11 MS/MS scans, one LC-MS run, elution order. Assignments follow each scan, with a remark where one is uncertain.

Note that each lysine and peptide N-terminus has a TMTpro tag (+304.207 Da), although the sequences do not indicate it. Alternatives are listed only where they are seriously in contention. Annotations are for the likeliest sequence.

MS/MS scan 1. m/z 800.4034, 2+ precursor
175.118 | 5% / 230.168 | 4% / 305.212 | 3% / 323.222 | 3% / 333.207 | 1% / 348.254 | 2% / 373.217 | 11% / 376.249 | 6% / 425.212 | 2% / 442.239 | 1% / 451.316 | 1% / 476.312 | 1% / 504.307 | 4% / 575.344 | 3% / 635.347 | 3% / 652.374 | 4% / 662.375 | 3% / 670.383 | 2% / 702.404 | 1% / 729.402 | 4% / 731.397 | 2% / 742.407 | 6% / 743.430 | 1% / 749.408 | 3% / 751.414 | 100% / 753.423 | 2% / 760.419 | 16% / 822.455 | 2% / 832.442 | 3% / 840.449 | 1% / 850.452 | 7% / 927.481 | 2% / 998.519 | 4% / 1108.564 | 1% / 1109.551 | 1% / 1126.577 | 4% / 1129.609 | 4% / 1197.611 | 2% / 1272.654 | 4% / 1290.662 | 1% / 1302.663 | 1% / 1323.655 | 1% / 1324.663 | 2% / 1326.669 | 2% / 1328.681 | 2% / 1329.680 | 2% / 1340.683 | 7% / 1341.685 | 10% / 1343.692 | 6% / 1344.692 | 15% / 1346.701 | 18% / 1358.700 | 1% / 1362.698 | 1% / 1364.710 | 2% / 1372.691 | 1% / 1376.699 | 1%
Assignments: 175.118 [y1] | 305.212 [whole tag] | 348.254 [a1] | 373.217 [y3] | 376.249 [b1] | 442.239 [y4-H3PO4] | 476.312 [a2] | 504.307 [b2] | 575.344 [b3] | 652.374 [y6-H3PO4] | 662.375 [b4] | 731.397 [b5-H2O] | 749.408 [b5] | 751.414 [precursor-H3PO4(2+)] | 753.423 [y7-H3PO4] | 822.455 [a6] | 832.442 [b6-H2O] | 840.449 [y8-H3PO4] | 850.452 [b6] | 927.481 [y9-H3PO4] | 998.519 [y10-H3PO4] | 1126.577 [y11-H3PO4] | 1129.609 [b9-H3PO4]
Assignment: AQASSTPLS[Phospho]PTR
Estimated confidence: confident, 98%
Competing matches: none in contention
Mods: phosphorylation on S9
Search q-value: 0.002
Measured neutral mass: 1598.792 Da
Residues the ladder does not order: P7-S9, P10-T11

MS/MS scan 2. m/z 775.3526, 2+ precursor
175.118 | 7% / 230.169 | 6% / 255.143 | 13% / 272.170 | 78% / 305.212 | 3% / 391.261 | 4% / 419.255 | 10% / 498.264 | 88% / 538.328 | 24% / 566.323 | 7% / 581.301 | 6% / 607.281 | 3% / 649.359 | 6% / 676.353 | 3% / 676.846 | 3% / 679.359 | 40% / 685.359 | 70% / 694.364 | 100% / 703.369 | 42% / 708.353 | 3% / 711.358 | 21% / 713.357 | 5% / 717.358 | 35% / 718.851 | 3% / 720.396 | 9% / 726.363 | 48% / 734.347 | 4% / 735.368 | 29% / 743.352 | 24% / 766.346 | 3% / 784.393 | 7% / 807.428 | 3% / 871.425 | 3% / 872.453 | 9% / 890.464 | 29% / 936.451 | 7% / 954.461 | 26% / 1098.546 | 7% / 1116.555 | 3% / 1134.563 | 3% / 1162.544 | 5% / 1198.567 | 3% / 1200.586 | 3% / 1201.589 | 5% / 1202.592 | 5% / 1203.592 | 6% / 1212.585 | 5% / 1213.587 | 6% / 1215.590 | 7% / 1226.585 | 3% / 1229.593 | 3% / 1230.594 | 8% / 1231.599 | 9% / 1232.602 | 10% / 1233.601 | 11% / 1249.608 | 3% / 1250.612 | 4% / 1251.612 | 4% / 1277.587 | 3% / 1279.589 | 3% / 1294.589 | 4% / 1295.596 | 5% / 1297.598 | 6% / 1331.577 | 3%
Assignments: 175.118 [y1] | 255.143 [y2-NH3] | 272.170 [y2] | 305.212 [whole tag] | 391.261 [a1] | 419.255 [b1] | 498.264 [y4] | 538.328 [a2] | 566.323 [b2] | 581.301 [y5-H3PO4] | 649.359 [b3-CH4SO] | 685.359 [a3] | 713.357 [b3] | 720.396 [b4-CH4SO] | 726.363 [precursor-H3PO4(2+)] | 743.352 [precursor-CH4SO(2+)] | 766.346 [precursor-H2O(2+)] | 784.393 [b4] | 807.428 [b5-CH4SO] | 871.425 [b5] | 954.461 [b6-H3PO4]
Assignment: NFM[Oxidation]AST[Phospho]PEPR
Estimated confidence: confident, 99%
Competing matches: none in contention
Mods: oxidation on M3 and phosphorylation on T6
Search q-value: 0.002
Measured neutral mass: 1548.691 Da
Residues the ladder does not order: P7-E8

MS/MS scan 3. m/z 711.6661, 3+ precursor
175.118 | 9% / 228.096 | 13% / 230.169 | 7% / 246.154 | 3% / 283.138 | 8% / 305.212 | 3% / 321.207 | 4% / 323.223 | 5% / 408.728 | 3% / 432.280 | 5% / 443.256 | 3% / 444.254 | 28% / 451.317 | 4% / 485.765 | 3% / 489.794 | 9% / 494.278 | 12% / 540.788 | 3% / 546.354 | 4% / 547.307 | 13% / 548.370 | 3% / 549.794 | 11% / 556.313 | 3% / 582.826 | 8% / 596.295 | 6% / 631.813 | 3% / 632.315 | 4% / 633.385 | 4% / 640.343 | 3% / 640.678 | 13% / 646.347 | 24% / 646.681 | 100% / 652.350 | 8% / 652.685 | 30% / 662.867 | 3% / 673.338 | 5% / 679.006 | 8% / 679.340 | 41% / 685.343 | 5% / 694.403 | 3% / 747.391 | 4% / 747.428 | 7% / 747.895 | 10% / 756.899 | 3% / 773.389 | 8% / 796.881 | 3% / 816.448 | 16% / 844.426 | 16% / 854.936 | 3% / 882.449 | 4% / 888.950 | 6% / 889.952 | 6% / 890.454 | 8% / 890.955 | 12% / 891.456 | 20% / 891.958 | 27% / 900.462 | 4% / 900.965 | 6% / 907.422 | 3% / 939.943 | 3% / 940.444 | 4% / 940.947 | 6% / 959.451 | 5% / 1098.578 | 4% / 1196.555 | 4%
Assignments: 175.118 [y1] | 246.154 [y2] | 305.212 [whole tag] | 432.280 [b3-H3PO4(2+)] | 444.254 [y4] | 489.794 [b4-H3PO4(2+)] | 547.307 [b5-H3PO4(2+)] | 582.826 [b6-H3PO4(2+)] | 596.295 [b5(2+)] | 631.813 [b6(2+)] | 632.315 [b6(2+) isotope] | 679.006 [precursor-H3PO4(3+)] | 773.389 [y7-H3PO4] | 844.426 [y8-H3PO4] | 959.451 [y9-H3PO4]
Assignment: KGS[Phospho]DDAPYS[Phospho]PTAR
Estimated confidence: fairly confident, 95%
Competing matches: none in contention
Mods: phosphorylation on S3 and phosphorylation on S9
Measured neutral mass: 2131.976 Da
Residues the ladder does not order: K1-D5, P7-S9, P10-T11

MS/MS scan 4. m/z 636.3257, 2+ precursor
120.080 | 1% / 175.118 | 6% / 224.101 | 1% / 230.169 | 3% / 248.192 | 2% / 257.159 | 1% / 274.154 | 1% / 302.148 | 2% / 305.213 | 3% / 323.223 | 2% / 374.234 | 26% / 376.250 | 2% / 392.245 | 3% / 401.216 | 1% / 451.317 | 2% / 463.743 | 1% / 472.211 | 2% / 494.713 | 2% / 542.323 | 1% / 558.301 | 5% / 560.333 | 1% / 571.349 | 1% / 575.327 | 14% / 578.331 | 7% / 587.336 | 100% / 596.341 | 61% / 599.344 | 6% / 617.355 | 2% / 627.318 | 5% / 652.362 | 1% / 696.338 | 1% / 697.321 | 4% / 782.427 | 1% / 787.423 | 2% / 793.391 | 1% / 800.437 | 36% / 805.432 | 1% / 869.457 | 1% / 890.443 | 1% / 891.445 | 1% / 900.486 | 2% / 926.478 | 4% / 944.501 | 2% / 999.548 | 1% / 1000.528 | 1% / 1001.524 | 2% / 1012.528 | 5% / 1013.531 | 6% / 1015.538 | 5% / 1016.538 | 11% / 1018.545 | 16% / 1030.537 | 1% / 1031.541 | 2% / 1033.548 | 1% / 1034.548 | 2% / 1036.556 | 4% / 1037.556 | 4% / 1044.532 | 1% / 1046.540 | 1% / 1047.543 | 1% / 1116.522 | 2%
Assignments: 120.080 [immonium F] | 175.118 [y1] | 257.159 [y2-NH3] | 302.148 [internal-PGF] | 305.213 [whole tag] | 401.216 [internal-PGFV] | 472.211 [b1] | 558.301 [y5-NH3] | 575.327 [y5] | 587.336 [precursor-H3PO4(2+)] | 599.344 [b3-H3PO4] | 627.318 [precursor-H2O(2+)] | 697.321 [b3] | 800.437 [y7] | 900.486 [b6-H3PO4] | 999.548 [b7-H3PO4]
Assignment: S[Phospho]PQPGFVR
Estimated confidence: confident, 98%
Competing matches: none in contention
Mods: phosphorylation on S1
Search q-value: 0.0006
Measured neutral mass: 1270.637 Da
Residues the ladder does not order: P2-Q3, P4-V7

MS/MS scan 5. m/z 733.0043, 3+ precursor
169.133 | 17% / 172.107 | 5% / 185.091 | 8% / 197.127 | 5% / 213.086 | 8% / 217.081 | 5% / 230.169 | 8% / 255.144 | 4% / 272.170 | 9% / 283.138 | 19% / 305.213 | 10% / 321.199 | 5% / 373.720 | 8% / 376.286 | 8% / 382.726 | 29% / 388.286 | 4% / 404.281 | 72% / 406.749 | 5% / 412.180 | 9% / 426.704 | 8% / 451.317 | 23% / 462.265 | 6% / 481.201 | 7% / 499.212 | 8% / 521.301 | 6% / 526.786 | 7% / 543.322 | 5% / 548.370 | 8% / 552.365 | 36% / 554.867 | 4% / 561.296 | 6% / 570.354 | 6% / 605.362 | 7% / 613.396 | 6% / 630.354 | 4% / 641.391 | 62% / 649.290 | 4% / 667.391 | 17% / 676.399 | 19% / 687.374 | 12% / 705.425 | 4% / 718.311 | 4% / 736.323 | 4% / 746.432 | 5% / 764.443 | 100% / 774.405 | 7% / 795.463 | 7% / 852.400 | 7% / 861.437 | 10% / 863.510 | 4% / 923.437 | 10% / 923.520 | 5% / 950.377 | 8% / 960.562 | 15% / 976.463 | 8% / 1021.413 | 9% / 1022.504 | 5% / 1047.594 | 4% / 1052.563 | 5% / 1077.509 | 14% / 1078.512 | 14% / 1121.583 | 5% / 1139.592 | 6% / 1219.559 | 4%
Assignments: 255.144 [y2-NH3] | 272.170 [y2] | 305.213 [whole tag] | 521.301 [b2-H2O] | 543.322 [y5] | 630.354 [y6] | 687.374 [y7] | 774.405 [y8] | 852.400 [b5-H3PO4] | 861.437 [y9] | 923.437 [b6-H3PO4] | 950.377 [b5] | 976.463 [y10] | 1021.413 [b6] | 1022.504 [b7-H3PO4] | 1077.509 [y11] | 1078.512 [y11 isotope]
Assignment: SFS[Phospho]EDAVTDSSGSGTLPR
Estimated confidence: tentative, 50%
Competing matches: S[Phospho]FSEDAVTDSSGSGTLPR, tentative, 45%
Too few site-determining ions to place the modification firmly.
Measured neutral mass: 2195.991 Da

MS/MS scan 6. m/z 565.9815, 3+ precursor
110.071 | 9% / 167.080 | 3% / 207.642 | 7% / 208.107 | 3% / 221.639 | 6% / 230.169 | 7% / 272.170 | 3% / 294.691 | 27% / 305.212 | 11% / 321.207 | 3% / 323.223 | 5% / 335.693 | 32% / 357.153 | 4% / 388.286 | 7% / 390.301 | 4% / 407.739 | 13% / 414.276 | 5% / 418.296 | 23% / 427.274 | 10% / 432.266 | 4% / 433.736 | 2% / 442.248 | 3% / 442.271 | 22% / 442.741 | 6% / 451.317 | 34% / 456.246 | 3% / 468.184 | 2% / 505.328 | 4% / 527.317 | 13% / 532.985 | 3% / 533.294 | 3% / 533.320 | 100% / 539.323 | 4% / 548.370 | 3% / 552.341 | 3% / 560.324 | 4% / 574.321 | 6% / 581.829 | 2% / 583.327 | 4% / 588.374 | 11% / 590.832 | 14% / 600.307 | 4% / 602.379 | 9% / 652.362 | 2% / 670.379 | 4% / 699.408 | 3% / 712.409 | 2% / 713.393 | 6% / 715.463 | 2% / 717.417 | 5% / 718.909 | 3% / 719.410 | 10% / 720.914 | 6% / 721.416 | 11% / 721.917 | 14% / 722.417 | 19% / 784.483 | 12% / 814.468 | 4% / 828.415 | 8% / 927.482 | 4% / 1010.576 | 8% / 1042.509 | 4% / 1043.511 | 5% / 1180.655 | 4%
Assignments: 110.071 [immonium H] | 294.691 [y2(2+)] | 305.212 [whole tag] | 390.301 [a1] | 407.739 [y4(2+)] | 418.296 [b1] | 442.248 [y5-H3PO4(2+)] | 451.317 [y1] | 533.320 [precursor-H3PO4(3+)] | 574.321 [b8-H3PO4(2+)] | 588.374 [y2] | 590.832 [y8-H3PO4(2+)] | 602.379 [b3] | 699.408 [y3-H2O] | 715.463 [b4] | 717.417 [y3] | 784.483 [b5-H3PO4] | 814.468 [y4] | 1010.576 [b7-H3PO4] | 1180.655 [y8-H3PO4]
Assignment: LPSLS[Phospho]PEHK
Estimated confidence: confident, 99%
Competing matches: none in contention
Mods: phosphorylation on S5
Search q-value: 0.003
Measured neutral mass: 1694.923 Da
Residues the ladder does not order: P2-S3

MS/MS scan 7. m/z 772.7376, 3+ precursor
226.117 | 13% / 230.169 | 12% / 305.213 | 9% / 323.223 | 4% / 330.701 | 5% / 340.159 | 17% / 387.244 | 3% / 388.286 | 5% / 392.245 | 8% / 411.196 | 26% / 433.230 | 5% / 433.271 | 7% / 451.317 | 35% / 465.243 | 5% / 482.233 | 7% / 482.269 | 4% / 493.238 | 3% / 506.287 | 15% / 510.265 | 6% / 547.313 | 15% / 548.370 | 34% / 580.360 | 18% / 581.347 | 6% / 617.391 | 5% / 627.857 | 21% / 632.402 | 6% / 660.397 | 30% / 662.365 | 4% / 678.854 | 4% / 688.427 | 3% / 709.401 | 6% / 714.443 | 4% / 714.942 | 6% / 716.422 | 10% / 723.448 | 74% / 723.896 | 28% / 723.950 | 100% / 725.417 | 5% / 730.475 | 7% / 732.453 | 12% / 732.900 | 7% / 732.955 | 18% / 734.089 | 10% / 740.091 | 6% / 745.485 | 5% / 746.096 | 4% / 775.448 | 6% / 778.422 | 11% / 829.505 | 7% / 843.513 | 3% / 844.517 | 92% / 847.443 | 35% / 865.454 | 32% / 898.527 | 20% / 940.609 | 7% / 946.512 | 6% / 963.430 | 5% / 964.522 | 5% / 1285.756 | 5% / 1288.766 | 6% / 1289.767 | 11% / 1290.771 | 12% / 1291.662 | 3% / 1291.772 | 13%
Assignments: 305.213 [whole tag] | 340.159 [internal-PQN] | 411.196 [internal-APQN] | 433.230 [y5-H3PO4(2+)] | 433.271 [b1] | 451.317 [y1] | 510.265 [internal-PQNAV] | 547.313 [b2] | 580.360 [y2] | 632.402 [a3] | 660.397 [b3] | 709.401 [y3] | 778.422 [y4-H3PO4] | 844.517 [b5] | 865.454 [y5-H3PO4] | 963.430 [y5] | 964.522 [y6-H3PO4]
Assignment: QNLLAPQNAVSS[Phospho]EEK
Estimated confidence: fairly confident, 85%
Competing matches: QNLLAPQNAVS[Phospho]SEEK, doubtful, 10%
Too few site-determining ions to place the modification firmly.
Mods: phosphorylation on S12
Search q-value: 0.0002
Measured neutral mass: 2315.191 Da
Residues the ladder does not order: L4-A5, P6-V10, S11-S12

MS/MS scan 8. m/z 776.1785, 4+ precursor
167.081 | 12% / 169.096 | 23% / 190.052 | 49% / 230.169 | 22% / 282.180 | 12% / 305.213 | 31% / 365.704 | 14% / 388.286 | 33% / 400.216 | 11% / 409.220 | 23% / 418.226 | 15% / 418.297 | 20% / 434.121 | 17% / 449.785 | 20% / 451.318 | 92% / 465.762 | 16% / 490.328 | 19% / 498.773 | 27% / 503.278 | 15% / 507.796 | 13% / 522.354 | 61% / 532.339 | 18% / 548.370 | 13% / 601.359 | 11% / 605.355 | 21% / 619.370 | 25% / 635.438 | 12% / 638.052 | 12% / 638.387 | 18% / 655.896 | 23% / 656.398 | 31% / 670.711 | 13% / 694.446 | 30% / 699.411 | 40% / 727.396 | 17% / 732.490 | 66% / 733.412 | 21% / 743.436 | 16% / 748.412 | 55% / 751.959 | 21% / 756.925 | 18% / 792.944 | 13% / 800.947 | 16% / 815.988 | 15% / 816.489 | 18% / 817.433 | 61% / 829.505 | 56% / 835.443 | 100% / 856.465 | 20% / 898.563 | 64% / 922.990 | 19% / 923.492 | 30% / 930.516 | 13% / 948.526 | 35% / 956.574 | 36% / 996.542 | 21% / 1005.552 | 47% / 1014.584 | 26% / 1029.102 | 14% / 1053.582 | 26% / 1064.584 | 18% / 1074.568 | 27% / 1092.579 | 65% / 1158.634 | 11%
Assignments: 169.096 [internal-PA] | 282.180 [internal-PAL] | 305.213 [whole tag] | 418.297 [b1] | 449.785 [y6-H3PO4(2+)] | 451.318 [y1] | 490.328 [internal-GK] | 498.773 [y6(2+)] | 522.354 [y2] | 532.339 [b3] | 601.359 [b4-H2O] | 605.355 [internal-DGK] | 619.370 [b4] | 635.438 [y3] | 670.711 [y13(3+)] | 694.446 [y8-H3PO4(2+)] | 732.490 [y4] | 733.412 [internal-QDGK] | 743.436 [y8(2+)] | 748.412 [b5] | 751.959 [y9-H3PO4(2+)] | 800.947 [y9(2+)] | 815.988 [y10-H3PO4(2+)] | 816.489 [y10-H3PO4(2+) isotope] | 817.433 [b6-H2O] | 835.443 [b6] | 856.465 [y10-NH3(2+)] | 898.563 [y6-H3PO4] | 930.516 [b7-H2O] | 948.526 [b7] | 956.574 [y13-H3PO4(2+)] | 996.542 [y6] | 1005.552 [b8] | 1053.582 [b16(2+)] | 1064.584 [a9] | 1074.568 [b9-H2O] | 1092.579 [b9]
Assignment: LGGSESIGSPALQDGKPS[Phospho]PLAK
Estimated confidence: confident, 99%
Competing matches: none in contention
Mods: phosphorylation on S18
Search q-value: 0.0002
Measured neutral mass: 3100.685 Da
Residues the ladder does not order: P10-Q13, G15-K16, P17-S18

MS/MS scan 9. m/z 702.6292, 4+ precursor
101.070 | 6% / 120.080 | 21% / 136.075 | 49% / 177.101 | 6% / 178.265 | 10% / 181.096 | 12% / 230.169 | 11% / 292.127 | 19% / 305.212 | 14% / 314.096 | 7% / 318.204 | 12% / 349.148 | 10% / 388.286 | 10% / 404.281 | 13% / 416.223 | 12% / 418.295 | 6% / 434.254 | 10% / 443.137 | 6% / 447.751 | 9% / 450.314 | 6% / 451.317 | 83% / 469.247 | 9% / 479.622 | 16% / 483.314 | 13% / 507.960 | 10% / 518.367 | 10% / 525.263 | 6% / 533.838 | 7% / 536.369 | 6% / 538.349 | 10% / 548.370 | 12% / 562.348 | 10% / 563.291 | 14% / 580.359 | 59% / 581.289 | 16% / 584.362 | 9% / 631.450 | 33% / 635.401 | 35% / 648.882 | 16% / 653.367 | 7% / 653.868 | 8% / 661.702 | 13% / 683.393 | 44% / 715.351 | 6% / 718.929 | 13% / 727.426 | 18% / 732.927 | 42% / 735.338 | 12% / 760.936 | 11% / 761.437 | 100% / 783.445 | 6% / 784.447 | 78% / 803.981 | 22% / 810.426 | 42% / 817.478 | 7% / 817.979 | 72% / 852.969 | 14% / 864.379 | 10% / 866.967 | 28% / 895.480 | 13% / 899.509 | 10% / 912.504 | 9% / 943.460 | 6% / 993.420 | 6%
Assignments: 101.070 [immonium Q] | 120.080 [immonium F] | 136.075 [immonium Y] | 292.127 [internal-YQ] | 305.212 [whole tag] | 349.148 [internal-YQG] | 447.751 [y5-H2O(2+)] | 451.317 [y1] | 483.314 [b3(2+)] | 533.838 [b4(2+)] | 562.348 [y2-H2O] | 580.359 [y2] | 584.362 [b5(2+)] | 648.882 [b6(2+)] | 683.393 [b7-H3PO4(2+)] | 727.426 [y3] | 732.927 [b8-H3PO4(2+)] | 761.437 [b9-H3PO4(2+)] | 784.447 [y4] | 810.426 [b9(2+)] | 817.979 [b10-H3PO4(2+)] | 866.967 [b10(2+)] | 895.480 [y5-NH3] | 899.509 [b11-H3PO4(2+)] | 912.504 [y5]
Assignment: KLDTTES[Phospho]VGIYQGFEK
Estimated confidence: confident, 98%
Competing matches: none in contention
Mods: phosphorylation on S7
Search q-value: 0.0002
Measured neutral mass: 2806.488 Da
Residues the ladder does not order: K1-D3, S7-G9

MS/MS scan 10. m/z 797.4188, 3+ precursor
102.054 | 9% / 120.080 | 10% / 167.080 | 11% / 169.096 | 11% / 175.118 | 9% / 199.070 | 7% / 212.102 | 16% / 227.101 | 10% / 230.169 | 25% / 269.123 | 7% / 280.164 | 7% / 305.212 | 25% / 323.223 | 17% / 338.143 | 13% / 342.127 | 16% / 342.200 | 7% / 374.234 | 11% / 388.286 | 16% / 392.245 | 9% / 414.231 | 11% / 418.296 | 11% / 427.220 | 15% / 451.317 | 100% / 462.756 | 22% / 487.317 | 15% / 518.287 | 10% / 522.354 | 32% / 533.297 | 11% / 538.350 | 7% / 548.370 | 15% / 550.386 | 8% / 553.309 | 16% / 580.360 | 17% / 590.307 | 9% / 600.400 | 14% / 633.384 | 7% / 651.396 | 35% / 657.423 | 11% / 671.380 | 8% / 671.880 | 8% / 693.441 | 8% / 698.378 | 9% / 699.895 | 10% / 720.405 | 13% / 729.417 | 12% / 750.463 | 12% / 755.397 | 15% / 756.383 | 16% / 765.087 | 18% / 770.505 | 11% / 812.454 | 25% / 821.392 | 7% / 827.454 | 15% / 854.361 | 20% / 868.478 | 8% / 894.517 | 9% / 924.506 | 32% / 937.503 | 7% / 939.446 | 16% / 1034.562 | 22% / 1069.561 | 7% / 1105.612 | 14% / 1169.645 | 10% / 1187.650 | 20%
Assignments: 102.054 [immonium E] | 269.123 [internal-PNG] | 305.212 [whole tag] | 451.317 [y1] | 487.317 [b2-H3PO4] | 522.354 [y2] | 553.309 [y8(2+)] | 600.400 [b3-H3PO4] | 633.384 [y3-H2O] | 651.396 [y3] | 657.423 [b4-H3PO4] | 698.378 [b3] | 750.463 [y4] | 755.397 [b4] | 770.505 [b5-H3PO4] | 868.478 [b5] | 894.517 [y6] | 937.503 [b6-H2O] | 1069.561 [b7] | 1105.612 [y8] | 1187.650 [b9-H3PO4]
Assignment: S[Phospho]LLGLSNSEPNGSVEAK
Estimated confidence: fairly confident, 85%
Competing matches: none in contention
Mods: phosphorylation on S1
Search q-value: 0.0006
Measured neutral mass: 2389.235 Da
Residues the ladder does not order: S1-L3, S6-N7, S8-E9, P10-N11, G12-S13

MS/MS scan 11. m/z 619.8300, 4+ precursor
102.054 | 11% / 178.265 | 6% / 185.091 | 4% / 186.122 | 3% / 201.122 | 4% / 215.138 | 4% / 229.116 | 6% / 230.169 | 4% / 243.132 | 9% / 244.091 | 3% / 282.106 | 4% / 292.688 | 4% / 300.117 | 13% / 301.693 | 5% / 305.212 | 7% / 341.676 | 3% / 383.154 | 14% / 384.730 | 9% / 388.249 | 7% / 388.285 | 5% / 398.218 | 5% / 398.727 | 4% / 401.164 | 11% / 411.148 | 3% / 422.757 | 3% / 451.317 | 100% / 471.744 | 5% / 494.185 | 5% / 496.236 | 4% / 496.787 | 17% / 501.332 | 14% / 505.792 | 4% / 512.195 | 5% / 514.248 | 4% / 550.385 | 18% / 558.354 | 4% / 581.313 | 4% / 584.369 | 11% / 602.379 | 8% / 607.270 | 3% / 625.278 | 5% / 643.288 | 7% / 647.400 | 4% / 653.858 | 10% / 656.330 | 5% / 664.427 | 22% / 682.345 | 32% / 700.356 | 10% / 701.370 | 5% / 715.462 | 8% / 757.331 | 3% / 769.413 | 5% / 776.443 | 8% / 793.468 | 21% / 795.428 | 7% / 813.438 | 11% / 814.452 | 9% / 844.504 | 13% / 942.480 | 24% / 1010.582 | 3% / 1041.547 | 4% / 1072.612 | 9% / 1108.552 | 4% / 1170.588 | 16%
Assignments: 102.054 [immonium E] | 185.091 [internal-PS] | 201.122 [internal-EV-CO] | 215.138 [internal-IT] | 229.116 [internal-EV] | 243.132 [internal-LE] | 244.091 [internal-EN] | 282.106 [internal-PSD-H2O] | 300.117 [internal-PSD] | 305.212 [whole tag] | 401.164 [internal-PSDT] | 451.317 [y1] | 501.332 [b2-H3PO4] | 514.248 [internal-PSDTI] | 550.385 [y2] | 602.379 [b3-H3PO4] | 643.288 [internal-PSDTIE] | 647.400 [y3-NH3] | 653.858 [y9(2+)] | 664.427 [y3] | 682.345 [b3-H2O] | 700.356 [b3] | 715.462 [b4-H3PO4] | 776.443 [y4-NH3] | 793.468 [y4] | 795.428 [b4-H2O] | 813.438 [b4] | 844.504 [b5-H3PO4] | 942.480 [b5] | 1041.547 [b6] | 1072.612 [b7-H3PO4] | 1170.588 [b7]
Assignment: T[Phospho]ITLEVEPSDTIENVK
Estimated confidence: confident, 99%
Competing matches: none in contention
Mods: phosphorylation on T1
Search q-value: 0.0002
Measured neutral mass: 2475.291 Da
Residues the ladder does not order: T1-T3, P8-I12

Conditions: Protease: trypsin. Method used for fragmentation: HCD.